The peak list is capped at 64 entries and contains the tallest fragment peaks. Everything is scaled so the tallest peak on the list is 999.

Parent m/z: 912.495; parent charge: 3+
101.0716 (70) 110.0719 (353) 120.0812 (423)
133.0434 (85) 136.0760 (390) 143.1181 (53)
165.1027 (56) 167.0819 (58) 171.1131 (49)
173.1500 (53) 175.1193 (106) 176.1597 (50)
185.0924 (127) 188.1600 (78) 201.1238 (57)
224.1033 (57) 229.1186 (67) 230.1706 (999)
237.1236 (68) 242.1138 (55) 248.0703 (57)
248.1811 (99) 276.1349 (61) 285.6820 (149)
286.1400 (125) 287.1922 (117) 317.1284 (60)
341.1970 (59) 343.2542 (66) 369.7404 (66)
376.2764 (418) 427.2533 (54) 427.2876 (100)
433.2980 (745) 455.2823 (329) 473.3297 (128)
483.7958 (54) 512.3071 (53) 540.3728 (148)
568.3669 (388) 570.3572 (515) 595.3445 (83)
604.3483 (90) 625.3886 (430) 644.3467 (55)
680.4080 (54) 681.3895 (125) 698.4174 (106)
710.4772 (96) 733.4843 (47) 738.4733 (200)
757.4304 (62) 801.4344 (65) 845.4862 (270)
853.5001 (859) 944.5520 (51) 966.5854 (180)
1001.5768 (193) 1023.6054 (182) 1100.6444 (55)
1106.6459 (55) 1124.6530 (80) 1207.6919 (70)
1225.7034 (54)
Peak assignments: 376.2764 (y1+), 433.2980 (y2+), 570.3572 (y3+), 285.6820 (y3++), 698.4174 (y4+), 845.4862 (y5+), 944.5520 (y6+), 1001.5768 (y7+), 1100.6444 (y8+), 287.1922 (b1+), 455.2823 (b3+), 568.3669 (b4+), 625.3886 (b5+), 738.4733 (b6+), 853.5001 (b7+), 966.5854 (b8+), 1023.6054 (b9+), 1124.6530 (b10+), 1225.7034 (b11+), 680.4080 (y4-H2O+), 681.3895 (y4-NH3+), 341.1970 (y4-NH3++), 1106.6459 (b10-H2O+), 1207.6919 (b11-H2O+), 427.2876 (a3+), 540.3728 (a4+), 710.4772 (a6+), 143.1181 (internal-IG-CO), 171.1131 (internal-IG), 201.1238 (internal-ID-CO), 229.1186 (internal-ID), 248.0703 (internal-SC[+57.0215]), 276.1349 (internal-FQ), 286.1400 (internal-GID), 317.1284 (internal-C[+57.0215]VG), 101.0716 (Q immonium), 110.0719 (H immonium), 120.0812 (F immonium), 133.0434 (C(cam) immonium), 136.0760 (Y immonium), 230.1706 (cleaved tag)
Peptide call: [+229.1629]-GPAIGIDLGTTYSC[+57.0215]VGVFQHGK[+229.1629]
How sure: very strong, 99%
Alternatives: -
Mods: a TMT 6/10/11-plex tag on the N-terminus, carbamidomethylation on C14 and a TMT 6/10/11-plex tag on K22
Molecular formula: C117[13C]8H197N29[15N]2O35S
Explained intensity: 84%
Bond coverage: 18 of 21

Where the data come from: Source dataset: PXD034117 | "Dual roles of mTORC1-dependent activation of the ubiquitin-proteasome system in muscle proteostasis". The sample is from Mus musculus. Experimental condition: material: skeletal muscle. The protein sample was treated with trypsin for digestion. Recorded on Q Exactive HF.